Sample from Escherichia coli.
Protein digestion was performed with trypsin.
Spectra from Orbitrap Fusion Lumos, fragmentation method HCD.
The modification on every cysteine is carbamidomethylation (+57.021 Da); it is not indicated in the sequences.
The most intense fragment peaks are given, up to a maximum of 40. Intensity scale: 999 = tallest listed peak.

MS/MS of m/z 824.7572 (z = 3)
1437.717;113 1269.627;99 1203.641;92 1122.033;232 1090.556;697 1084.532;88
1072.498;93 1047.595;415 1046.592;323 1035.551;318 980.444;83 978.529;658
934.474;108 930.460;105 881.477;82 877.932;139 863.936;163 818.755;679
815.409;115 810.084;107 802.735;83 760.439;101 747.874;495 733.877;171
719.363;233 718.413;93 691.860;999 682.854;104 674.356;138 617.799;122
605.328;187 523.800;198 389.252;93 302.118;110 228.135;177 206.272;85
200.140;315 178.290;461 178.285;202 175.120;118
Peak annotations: 175.120 is y1+ | 389.252 is y3+ | 605.328 is y5+ | 682.854 is y12-H2O++ | 691.860 is y12++ | 718.413 is y6+ | 719.363 is b12++ | 747.874 is b13++ | 760.439 is b6+ | 818.755 is parent-H2O+++ | 877.932 is b15++ | 881.477 is y7+ | 930.460 is y16++ | 934.474 is b16++ | 978.529 is y8+ | 1035.551 is y9+ | 1084.532 is b19-NH3++ | 1090.556 is b9+ | 1203.641 is b10+ | 1269.627 is y11+ | 1437.717 is b12+
Peptide matches:
1. RIETLFTNDLD(-h2o)HGPYISETLR (good)
Modified residues: dehydration on D11 | Chemical formula: C110H170N30O35 | Intensity explained: 61% | From protein: DNA-directed RNA polymerase subunit beta (rpoB, P0A8V4)